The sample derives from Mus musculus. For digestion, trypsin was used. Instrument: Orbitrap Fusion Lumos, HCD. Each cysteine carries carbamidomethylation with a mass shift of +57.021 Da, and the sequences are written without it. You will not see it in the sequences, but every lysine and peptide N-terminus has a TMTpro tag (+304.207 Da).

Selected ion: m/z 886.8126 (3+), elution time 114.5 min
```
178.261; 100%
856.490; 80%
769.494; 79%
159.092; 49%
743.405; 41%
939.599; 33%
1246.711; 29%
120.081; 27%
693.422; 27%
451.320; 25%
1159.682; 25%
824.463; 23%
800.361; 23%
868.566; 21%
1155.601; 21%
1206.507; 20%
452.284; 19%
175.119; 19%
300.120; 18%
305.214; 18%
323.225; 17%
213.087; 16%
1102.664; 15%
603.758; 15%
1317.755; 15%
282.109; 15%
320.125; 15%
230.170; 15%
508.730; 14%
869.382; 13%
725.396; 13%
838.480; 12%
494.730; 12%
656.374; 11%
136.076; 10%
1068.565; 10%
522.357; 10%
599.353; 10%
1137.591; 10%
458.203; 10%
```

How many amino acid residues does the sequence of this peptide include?
A total of 22 residues.

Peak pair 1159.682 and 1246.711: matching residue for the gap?
Subtraction gives 87.029, which matches the residue mass of serine (S) (87.032).

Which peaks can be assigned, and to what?
175.119 is y(1) +R, 769.494 is y(7), 868.566 is y(8) +V, 939.599 is y(9) +A, 1102.664 is y(10) +Y, 1159.682 is y(11) +G, 1246.711 is y(12) +S, 1317.755 is y(13) +A, 452.284 is b(1) +F, 599.353 is b(2) +F, 656.374 is b(3) +G, 743.405 is b(4) +S, 856.490 is b(5) +L, 1068.565 is b(7) +PD, 1155.601 is b(8) +S, 725.396 is b(4)-H2O, 838.480 is b(5)-H2O, 1137.591 is b(8)-H2O, 213.087 is PD internal, 282.109 is PDS-H2O internal, 300.120 is PDS internal, 120.081 is imm F, 136.076 is imm Y, 159.092 is imm W, 305.214 is cleaved tag

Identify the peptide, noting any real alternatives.
FFGSLPDSWASGYAVPVVTVVR
Certainty: 0.99